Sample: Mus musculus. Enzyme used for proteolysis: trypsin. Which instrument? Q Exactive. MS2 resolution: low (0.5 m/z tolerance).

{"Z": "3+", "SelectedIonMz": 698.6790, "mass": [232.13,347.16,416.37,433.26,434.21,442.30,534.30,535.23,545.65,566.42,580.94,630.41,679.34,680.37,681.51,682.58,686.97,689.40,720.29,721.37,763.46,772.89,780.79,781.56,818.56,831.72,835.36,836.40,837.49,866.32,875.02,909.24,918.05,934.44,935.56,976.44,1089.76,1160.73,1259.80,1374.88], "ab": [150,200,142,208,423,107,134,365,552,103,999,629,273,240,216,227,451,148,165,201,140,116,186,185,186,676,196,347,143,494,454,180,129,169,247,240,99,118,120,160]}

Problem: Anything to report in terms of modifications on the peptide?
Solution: Yes, specifically oxidation on M1.

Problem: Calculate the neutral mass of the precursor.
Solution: Evaluating 3 × (m/z − 1.00728) gives 2093.015 Da.

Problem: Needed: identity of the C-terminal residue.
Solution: That is arginine (R).

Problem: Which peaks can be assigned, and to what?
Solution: y2 = 232.13, y4 = 433.26, y5 = 534.30, b10++ = 545.65, b11++ = 580.94, b12++ = 630.41, b6 = 679.34, y6 = 720.29, b14++ = 780.79, b15++ = 831.72, y7 = 835.36, b16++ = 875.02, y8 = 934.44, b9 = 976.44, b11 = 1160.73, b12 = 1259.80

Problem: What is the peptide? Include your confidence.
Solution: M(+15.99)ITGFLPAEIAVDWTSNGR (confidence 99%)

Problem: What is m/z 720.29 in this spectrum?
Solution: The peak at m/z 720.29 belongs to y6, i.e. the last 6 residues (WTSNGR), charge 1+.

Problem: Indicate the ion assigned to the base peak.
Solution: m/z 580.94 is identified as b11++, representing the first 11 residues (MITGFLPAEIA), charge 2+.

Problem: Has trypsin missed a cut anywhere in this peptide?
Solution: None were missed.